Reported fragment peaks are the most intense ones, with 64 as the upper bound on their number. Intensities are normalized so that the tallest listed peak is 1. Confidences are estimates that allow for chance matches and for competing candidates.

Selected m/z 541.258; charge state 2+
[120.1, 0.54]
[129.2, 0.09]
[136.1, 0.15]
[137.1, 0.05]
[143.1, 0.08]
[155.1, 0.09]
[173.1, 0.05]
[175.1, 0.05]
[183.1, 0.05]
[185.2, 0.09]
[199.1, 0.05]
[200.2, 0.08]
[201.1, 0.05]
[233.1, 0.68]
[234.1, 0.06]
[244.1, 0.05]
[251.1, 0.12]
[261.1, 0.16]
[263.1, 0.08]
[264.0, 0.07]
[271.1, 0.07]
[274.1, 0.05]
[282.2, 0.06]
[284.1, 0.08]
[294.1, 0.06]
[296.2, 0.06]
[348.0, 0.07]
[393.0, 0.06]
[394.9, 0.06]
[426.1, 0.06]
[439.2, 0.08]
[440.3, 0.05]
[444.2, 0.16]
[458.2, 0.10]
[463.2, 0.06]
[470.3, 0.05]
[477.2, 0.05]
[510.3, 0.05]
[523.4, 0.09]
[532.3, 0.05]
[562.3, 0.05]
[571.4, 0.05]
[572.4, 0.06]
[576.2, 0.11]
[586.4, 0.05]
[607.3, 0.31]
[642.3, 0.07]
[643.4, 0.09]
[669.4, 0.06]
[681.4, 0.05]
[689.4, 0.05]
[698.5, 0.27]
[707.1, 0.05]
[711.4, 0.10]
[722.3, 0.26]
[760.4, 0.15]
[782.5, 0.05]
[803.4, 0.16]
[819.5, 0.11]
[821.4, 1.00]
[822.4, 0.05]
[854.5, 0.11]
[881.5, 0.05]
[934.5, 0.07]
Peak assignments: 155.1 is y1 +K[Label:13C(6)15N(2)], 284.1 is y2 +E, 444.2 is y3 +C[Carbamidomethyl], 607.3 is y4 +Y, 722.3 is y5 +D, 821.4 is y6 +V, 934.5 is y7 +I, 261.1 is b2 +FI, 426.1 is y3-H2O, 803.4 is y6-H2O, 233.1 is a2, 532.3 is prec-H2O^2+, 136.1 is imm Y, 822.4 is y6 iso1
Peptide call: FIVDYC[Carbamidomethyl]EK[Label:13C(6)15N(2)]
Probability correct: 0.99
PTMs: carbamidomethylation on C6 and a heavy SILAC label on K8
Theoretical neutral mass: 1080.5041 Da
Backbone bonds with an ion: 7 of 7
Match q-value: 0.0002
Protein: KIF-binding protein (KIFBP, Q96EK5)
Residues: 578-585
Taxon: Homo sapiens
Residues whose order the peaks leave open: none

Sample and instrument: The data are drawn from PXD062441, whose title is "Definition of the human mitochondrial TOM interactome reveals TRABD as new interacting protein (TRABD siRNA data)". Sample: Homo sapiens. The sample: strain: HEK293 Flp-In T-REx; material: whole cell lysate; medium: SILAC DMEM high glucose with 10% dialyzed FBS; time: 72 h after siRNA transfection; silac mix: TRABD siRNA versus non-targeting siRNA. The peptides come from proteins digested with trypsin. Instrument: Orbitrap Ascend, HCD. Fragment tolerance: 0.5 m/z.